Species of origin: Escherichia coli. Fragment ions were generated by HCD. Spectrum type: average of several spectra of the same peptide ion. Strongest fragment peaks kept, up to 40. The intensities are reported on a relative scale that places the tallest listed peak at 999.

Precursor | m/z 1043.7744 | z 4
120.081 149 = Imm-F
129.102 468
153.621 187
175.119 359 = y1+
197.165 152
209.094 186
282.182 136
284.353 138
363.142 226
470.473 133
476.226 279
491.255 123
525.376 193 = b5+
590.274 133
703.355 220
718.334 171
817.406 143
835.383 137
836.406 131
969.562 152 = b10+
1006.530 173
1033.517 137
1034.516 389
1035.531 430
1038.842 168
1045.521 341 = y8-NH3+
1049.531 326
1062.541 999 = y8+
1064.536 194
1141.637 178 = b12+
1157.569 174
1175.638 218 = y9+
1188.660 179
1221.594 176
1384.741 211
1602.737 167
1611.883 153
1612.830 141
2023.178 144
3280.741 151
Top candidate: KIIVAC(cam)GGAVATSTMAAEEIKELC(cam)QNHNIPFELIQC(cam)R
Chance of being right: 60%
Other possibilities: none close